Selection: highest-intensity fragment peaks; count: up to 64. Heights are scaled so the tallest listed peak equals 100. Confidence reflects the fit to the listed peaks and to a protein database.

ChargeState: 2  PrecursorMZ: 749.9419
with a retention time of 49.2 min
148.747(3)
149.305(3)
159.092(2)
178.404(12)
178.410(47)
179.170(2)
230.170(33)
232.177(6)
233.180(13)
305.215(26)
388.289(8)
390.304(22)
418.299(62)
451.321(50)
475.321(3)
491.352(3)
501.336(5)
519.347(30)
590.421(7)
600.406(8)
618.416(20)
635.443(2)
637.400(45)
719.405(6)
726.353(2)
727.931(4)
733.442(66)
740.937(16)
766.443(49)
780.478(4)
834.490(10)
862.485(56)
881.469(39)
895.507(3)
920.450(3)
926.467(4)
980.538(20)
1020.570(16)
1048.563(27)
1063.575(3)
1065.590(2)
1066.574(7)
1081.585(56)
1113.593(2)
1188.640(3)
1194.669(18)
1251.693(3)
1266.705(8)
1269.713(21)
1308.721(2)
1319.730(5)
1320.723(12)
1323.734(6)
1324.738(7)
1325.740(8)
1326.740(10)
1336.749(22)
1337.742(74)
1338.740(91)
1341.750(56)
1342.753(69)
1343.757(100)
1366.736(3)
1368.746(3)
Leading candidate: [+304.2071]-LTVDEWK[+304.2071], 99%
PTMs: a TMTpro tag on the N-terminus and a TMTpro tag on K7
Precursor mass error: +0.3 ppm
Backbone bonds with an ion: 6 of 6
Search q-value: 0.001
Measured neutral mass: 1497.869 Da
Residues whose order the peaks leave open: none
What each peak is:
ion	m/z
y_1+	451.321
y_2+	637.400
y_3+	766.443
y_4+	881.469
y_5+	980.538
y_6+	1081.585
b_1+	418.299
b_2+	519.347
b_3+	618.416
b_4+	733.442
b_5+	862.485
b_6+	1048.563
y_6-H2O+	1063.575
b_2-H2O+	501.336
b_3-H2O+	600.406
a_1+	390.304
a_2+	491.352
a_3+	590.421
a_5+	834.490
a_6+	1020.570
precursor-H2O++	740.937
imm W	159.092
cleaved tag	305.215

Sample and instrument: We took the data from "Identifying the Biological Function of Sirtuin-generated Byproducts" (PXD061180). Sample source (organism): Homo sapiens. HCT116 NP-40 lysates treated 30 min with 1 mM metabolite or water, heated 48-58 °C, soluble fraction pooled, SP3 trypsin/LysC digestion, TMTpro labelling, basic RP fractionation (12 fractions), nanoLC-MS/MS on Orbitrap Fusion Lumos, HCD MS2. Recorded for this sample: strain: HCT116; material: cell lysate; extract: soluble fraction after 48-58 °C heat gradient; multiplexed treatments: water control, O-acetyl-ADP-ribose, ADP-ribose, nicotinamide, NAD, AMP (1 mM each). The peptides come from proteins digested with trypsin. Instrument = Orbitrap Fusion Lumos; fragmentation = HCD.